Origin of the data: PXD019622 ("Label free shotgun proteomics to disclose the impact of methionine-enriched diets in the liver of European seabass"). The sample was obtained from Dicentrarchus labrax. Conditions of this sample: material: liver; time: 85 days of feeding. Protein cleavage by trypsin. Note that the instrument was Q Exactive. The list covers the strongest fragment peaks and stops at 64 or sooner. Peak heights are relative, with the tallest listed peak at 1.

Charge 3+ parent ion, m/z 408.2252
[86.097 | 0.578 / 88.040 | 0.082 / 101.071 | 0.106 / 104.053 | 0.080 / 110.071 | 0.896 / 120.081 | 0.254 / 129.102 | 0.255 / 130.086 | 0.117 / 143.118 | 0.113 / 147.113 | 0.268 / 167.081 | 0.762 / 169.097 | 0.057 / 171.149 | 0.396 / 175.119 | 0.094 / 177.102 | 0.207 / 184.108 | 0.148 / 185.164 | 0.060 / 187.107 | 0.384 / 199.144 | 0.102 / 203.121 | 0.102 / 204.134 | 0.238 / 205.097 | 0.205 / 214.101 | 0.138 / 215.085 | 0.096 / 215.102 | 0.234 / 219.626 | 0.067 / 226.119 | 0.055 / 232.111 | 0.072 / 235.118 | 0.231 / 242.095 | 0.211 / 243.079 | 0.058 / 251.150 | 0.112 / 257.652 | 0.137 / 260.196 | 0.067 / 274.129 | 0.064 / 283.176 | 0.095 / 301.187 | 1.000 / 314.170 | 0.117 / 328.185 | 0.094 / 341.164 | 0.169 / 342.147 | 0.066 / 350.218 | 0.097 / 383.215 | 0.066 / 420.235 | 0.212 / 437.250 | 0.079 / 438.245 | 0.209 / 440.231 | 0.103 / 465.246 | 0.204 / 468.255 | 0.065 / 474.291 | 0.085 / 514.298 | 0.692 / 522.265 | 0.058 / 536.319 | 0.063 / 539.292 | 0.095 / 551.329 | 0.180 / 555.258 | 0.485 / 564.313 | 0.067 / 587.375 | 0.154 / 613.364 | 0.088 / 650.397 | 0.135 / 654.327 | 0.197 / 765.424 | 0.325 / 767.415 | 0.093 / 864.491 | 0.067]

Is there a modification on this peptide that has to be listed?
No, none to report.

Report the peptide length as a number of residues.
It has 11 residues.

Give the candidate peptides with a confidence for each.
QMVVDVLHPGK
Confidence: very high, 99%
Close rivals: n/a

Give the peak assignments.
y(3) 301.187; H immonium 110.071; L/I immonium 86.097; b(5)-H2O 555.258; VV-CO internal 171.149; y(2)-NH3 187.107; y(7) 765.424; y(1) 147.113; y(1)-H2O 129.102; y(2) 204.134; VD internal 215.102; HP internal 235.118; y(4)-H2O 420.235; b(2)-H2O 242.095; y(4) 438.245; DVLH internal 465.246; b(6)-H2O 654.327; y(5) 551.329; b(3)-H2O 341.164; y(6) 650.397; y(1)-NH3 130.086; VVD internal 314.170; LH internal 251.150; a(1) 101.071; b(4)-H2O 440.231; VV internal 199.144; VLH internal 350.218; y(10)-NH3(2+) 539.292; y(3)-H2O 283.176; DVL internal 328.185; b(7)-H2O 767.415; D immonium 88.040; M immonium 104.053; a(2) 232.111; y(8) 864.491; y(4)(2+) 219.626; b(3)-NH3 342.147; y(7)(2+) 383.215; b(2)-NH3 243.079

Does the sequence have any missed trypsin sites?
The peptide contains none.

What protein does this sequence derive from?
40S ribosomal protein S24 (rps24, A0A8P4FWW1), residues 22 to 32.

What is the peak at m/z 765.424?
Ion: y(7). m/z: 765.424. Corresponds to the last 7 residues (DVLHPGK), charge 1+.

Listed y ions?
y1, y2, y3, y4, y5, y6, y7 and y8.